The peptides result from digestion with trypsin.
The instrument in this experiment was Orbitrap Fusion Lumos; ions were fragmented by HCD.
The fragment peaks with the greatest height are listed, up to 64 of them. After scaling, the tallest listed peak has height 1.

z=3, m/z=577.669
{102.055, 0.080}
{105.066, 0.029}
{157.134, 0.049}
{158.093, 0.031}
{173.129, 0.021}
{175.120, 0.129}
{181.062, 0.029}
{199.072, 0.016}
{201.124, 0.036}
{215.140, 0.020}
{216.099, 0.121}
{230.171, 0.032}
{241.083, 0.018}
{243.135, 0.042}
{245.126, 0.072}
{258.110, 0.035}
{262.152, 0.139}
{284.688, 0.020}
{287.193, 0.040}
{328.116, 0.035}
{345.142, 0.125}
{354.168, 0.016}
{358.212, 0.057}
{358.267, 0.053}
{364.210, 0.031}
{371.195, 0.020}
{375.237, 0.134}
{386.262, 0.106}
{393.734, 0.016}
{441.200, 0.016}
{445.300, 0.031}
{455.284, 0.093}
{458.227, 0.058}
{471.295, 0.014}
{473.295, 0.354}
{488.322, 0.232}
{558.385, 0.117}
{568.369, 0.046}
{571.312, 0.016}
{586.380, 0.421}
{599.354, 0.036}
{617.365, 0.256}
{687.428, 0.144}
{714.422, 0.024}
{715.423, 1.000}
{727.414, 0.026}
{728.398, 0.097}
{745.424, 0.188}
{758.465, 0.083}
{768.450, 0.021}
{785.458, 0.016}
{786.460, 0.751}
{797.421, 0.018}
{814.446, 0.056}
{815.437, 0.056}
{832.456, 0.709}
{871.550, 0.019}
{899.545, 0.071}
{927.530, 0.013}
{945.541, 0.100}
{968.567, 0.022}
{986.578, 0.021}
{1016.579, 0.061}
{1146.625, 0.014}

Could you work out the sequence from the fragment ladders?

Converting the precursor at m/z 577.669 (3+) to neutral mass gives 1729.985 Da.

The y-ion series, read from the C-terminus, with a start of 19.018 (water plus a proton):
y1 175.120: +156.102 = R
y2 262.152: +87.032 = S
y3 375.237: +113.085 = L/I
y4 488.322: +113.085 = L/I
y5 617.365: +129.043 = E
y6 745.424: +128.059 = Q
y7 832.456: +87.032 = S
y8 945.541: +113.085 = L/I
y9 1016.579: +71.038 = A
MH+ - last y ion: 714.41 = a stretch that the mass alone does not identify

b series, read from the N-terminus, beginning at a proton (1.007):
b1 287.193: +286.186 = G with the terminal +229.16
b2 386.262: +99.069 = V
b3 473.295: +87.033 = S
b4 586.380: +113.085 = L/I
b5 715.423: +129.043 = E
b6 786.460: +71.037 = A
b7 899.545: +113.085 = L/I
b8 986.578: +87.033 = S

The matching peptide is (tmt)-GVSLEAISQELLSR; 1729.978 Da is its calculated mass. The ladders do not distinguish L from I.

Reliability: 99%
Peak assignments:
* 175.120 = y1
* 262.152 = y2
* 375.237 = y3
* 488.322 = y4
* 617.365 = y5
* 745.424 = y6
* 832.456 = y7
* 945.541 = y8
* 1016.579 = y9
* 287.193 = b1
* 386.262 = b2
* 473.295 = b3
* 586.380 = b4
* 715.423 = b5
* 786.460 = b6
* 899.545 = b7
* 986.578 = b8
* 158.093 = y1-NH3
* 245.126 = y2-NH3
* 358.212 = y3-NH3
* 471.295 = y4-NH3
* 599.354 = y5-H2O
* 727.414 = y6-H2O
* 728.398 = y6-NH3
* 364.210 = y6-H2O++
* 814.446 = y7-H2O
* 815.437 = y7-NH3
* 927.530 = y8-H2O
* 455.284 = b3-H2O
* 568.369 = b4-H2O
* 768.450 = b6-H2O
* 968.567 = b8-H2O
* 358.267 = a2
* 445.300 = a3
* 558.385 = a4
* 687.428 = a5
* 758.465 = a6
* 871.550 = a7
* 173.129 = internal SL-CO
* 201.124 = internal SL
* 215.140 = internal LE-CO
* 216.099 = internal SQ
* 243.135 = internal LE
* 258.110 = internal QE
* 345.142 = internal SQE
* 371.195 = internal QEL
* 458.227 = internal ISQE
* 102.055 = imm E
* 230.171 = intact tag